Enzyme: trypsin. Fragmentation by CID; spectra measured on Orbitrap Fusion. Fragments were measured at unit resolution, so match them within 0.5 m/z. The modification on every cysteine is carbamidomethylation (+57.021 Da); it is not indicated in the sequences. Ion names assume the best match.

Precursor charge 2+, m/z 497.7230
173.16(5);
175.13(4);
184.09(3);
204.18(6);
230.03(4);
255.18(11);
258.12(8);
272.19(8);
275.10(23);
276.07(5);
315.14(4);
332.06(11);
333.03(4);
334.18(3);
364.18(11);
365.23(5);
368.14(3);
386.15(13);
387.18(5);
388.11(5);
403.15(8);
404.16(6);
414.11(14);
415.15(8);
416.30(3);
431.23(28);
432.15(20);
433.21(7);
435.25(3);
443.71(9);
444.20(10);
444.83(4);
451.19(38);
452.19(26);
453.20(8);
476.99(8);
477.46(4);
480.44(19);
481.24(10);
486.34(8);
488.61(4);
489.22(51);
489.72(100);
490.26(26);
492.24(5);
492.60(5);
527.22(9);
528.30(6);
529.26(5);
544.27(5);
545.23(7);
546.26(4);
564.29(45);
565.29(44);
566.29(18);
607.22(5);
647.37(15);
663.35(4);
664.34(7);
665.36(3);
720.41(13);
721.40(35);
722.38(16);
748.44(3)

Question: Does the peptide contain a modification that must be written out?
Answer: Negative.

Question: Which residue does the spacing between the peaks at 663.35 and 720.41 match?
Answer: The observed gap, 57.06, agrees with the residue mass of glycine (G), 57.02.

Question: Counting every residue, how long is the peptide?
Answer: Residue count: 9.

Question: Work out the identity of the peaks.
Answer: 204.18 (y(2) +GK), 364.18 (y(3) +C), 451.19 (y(4) +S), 564.29 (y(5) +I), 663.35 (y(6) +V), 720.41 (y(7) +G), 275.10 (b(2) +CN), 332.06 (b(3) +G), 431.23 (b(4) +V), 544.27 (b(5) +I), 258.12 (b(2)-NH3), 315.14 (b(3)-NH3), 414.11 (b(4)-NH3), 527.22 (b(5)-NH3), 403.15 (a(4))

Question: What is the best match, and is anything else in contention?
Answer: CNGVISCGK (almost certain)

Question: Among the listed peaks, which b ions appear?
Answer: b2, b3, b4 and b5.

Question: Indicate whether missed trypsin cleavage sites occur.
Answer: Zero missed sites.